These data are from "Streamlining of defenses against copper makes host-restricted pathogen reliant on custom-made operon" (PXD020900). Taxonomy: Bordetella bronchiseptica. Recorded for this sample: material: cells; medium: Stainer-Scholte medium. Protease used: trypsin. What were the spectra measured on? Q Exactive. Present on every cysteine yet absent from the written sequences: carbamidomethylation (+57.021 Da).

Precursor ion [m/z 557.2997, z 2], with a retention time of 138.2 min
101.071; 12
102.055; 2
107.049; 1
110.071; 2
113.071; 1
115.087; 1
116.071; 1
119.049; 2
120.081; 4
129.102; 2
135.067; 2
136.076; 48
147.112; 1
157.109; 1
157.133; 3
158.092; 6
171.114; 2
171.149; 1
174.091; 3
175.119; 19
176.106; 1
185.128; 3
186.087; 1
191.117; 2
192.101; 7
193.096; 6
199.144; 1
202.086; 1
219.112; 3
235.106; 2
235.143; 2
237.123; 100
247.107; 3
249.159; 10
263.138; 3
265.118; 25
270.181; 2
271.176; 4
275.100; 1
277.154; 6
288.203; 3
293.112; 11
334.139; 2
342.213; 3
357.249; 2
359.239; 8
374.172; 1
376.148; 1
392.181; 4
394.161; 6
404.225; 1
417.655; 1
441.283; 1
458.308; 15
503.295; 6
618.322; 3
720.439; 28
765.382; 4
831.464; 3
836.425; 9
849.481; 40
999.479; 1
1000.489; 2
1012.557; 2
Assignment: TYEYVVALR
Confidence: very high
Alternative assignments: nothing close
Mods: none
Calculated mass: 1112.5866 Da
Mass error: -1.6 ppm
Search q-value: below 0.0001
Source protein: GMP synthase [glutamine-hydrolyzing] (guaA, Q7WK13)
Residues: 470-478
Measured neutral mass: 1112.585 Da
Order not fixed by the main ion series: T1-Y2, Y4-V5
Explained peaks:
E immonium: 102.055
Y immonium: 136.076
y1-H2O: 157.109
AL-CO internal: 157.133
y1-NH3: 158.092
VA internal: 171.114
VV-CO internal: 171.149
y1: 175.119
AL internal: 185.128
VV internal: 199.144
YV-CO internal: 235.143
a2: 237.123
b2-H2O: 247.107
YV internal: 263.138
b2: 265.118
VVA internal: 270.181
y2-NH3: 271.176
YE-H2O internal: 275.100
y2: 288.203
YE internal: 293.112
y3-NH3: 342.213
y3: 359.239
EYV-H2O internal: 374.172
b3-H2O: 376.148
EYV internal: 392.181
b3: 394.161
y4-NH3: 441.283
y4: 458.308
y6: 720.439
y7-H2O: 831.464
y7: 849.481